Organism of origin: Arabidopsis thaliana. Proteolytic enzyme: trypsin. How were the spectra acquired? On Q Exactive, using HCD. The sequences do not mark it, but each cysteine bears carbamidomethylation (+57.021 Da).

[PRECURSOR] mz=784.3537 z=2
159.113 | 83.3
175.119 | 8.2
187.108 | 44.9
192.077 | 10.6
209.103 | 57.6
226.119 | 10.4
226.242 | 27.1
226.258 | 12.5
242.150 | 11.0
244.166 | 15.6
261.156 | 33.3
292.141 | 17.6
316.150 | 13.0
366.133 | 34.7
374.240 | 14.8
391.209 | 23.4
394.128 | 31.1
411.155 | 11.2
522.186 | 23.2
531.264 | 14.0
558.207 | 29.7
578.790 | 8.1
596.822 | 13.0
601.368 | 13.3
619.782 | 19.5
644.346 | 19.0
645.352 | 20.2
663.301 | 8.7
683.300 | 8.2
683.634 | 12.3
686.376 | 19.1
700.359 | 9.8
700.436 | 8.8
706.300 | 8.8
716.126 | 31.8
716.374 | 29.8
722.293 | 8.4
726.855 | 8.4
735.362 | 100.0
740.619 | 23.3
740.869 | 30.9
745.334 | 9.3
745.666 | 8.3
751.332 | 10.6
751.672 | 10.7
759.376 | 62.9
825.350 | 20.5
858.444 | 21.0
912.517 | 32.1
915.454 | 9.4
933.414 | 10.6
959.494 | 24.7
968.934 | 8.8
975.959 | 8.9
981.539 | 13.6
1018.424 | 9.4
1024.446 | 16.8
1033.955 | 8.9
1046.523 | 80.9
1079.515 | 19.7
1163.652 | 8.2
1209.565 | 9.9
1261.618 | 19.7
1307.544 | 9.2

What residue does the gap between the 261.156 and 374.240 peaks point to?
Observed difference: 113.084. Matching residue: leucine or isoleucine (L/I). Residue mass: 113.084.

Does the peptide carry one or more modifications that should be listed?
Yes, record phosphorylation on T3 and phosphorylation on S5.

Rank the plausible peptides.
#1 AHT[Phospho]VS[Phospho]PDVNLINK	0.99

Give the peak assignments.
- y2, 261.156
- y3, 374.240
- y5, 601.368
- y6, 700.436
- y8, 912.517
- y9, 1079.515
- b2, 209.103
- b11, 1307.544
- y9-H3PO4, 981.539
- y11-H3PO4, 1261.618
- b3-H3PO4, 292.141
- b4-H3PO4, 391.209
- b5-H3PO4, 558.207
- b11-H3PO4, 1209.565
- p-H3PO4²⁺, 735.362

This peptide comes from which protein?
Actin cytoskeleton-regulatory complex pan-like protein (At3g20350, B7ZWR9), residues 476 to 488; the same sequence is also encoded elsewhere (other genes: 4).

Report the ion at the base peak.
m/z 735.362, ion p-H3PO4²⁺, the whole peptide after loss of phosphoric acid.